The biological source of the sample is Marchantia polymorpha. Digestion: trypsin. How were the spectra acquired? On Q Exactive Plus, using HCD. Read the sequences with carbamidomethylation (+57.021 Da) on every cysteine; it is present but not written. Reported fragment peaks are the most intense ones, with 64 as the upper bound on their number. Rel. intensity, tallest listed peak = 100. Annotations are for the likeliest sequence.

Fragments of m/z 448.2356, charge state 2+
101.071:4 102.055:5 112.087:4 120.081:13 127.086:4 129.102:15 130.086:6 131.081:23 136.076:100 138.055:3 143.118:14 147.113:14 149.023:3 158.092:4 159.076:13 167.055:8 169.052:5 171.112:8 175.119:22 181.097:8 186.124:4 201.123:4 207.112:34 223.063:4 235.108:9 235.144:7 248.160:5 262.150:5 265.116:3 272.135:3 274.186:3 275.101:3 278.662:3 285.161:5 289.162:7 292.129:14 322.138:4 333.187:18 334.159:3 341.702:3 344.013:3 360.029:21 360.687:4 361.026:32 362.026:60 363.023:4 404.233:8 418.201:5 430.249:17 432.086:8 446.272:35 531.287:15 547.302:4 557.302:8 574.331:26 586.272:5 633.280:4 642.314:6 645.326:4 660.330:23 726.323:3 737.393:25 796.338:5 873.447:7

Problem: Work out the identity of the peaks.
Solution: y1+ = 175.119 | y2+ = 262.150 | y3+ = 333.187 | y4+ = 446.272 | y5+ = 574.331 | y6+ = 737.393 | b2+ = 159.076 | b3+ = 322.138 | y1-NH3+ = 158.092 | y5-NH3+ = 557.302 | y5-H2O++ = 278.662 | y6-NH3++ = 360.687 | a2+ = 131.081 | imm(Q) = 101.071 | imm(R-NH3) = 112.087 | imm(Y) = 136.076

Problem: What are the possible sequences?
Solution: SAYQIASR [0.99]